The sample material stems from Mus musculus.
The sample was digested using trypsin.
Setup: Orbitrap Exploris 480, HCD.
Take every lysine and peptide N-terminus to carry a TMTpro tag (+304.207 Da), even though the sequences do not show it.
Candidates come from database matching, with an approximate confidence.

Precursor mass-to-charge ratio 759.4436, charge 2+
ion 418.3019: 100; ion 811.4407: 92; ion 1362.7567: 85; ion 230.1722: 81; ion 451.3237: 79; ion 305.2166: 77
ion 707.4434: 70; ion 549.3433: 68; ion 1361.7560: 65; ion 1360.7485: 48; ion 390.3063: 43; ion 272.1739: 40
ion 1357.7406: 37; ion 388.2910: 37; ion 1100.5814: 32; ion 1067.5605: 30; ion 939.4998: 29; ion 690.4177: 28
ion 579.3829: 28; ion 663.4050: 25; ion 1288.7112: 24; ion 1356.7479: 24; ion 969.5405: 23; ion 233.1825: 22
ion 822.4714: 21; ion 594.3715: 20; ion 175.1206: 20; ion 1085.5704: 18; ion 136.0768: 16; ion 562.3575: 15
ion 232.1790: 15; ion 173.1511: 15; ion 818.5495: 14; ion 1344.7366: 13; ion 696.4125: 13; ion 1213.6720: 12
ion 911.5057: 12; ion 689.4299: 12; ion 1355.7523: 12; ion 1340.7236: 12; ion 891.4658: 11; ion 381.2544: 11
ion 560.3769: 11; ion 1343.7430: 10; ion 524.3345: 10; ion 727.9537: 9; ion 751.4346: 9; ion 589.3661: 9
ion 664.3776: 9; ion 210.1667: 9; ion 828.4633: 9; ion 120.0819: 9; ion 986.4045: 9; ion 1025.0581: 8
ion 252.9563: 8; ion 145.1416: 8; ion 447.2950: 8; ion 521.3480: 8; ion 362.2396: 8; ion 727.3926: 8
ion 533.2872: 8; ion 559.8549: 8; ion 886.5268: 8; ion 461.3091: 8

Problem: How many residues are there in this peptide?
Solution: 7 residues.

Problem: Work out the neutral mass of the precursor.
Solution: Mass (neutral) 1516.873 Da, computed as (m/z − 1.00728) × 2.

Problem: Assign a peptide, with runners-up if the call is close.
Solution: LMFDQQK
Probability: 99%

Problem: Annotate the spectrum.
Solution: 451.32 = y1 | 579.38 = y2 | 707.44 = y3 | 822.47 = y4 | 969.54 = y5 | 1100.58 = y6 | 418.30 = b1 | 549.34 = b2 | 696.41 = b3 | 811.44 = b4 | 939.50 = b5 | 1067.56 = b6 | 562.36 = y2-17 | 689.43 = y3-18 | 690.42 = y3-17 | 390.31 = a1 | 521.35 = a2 | 911.51 = a5 | 120.08 = Imm-F | 305.22 = whole tag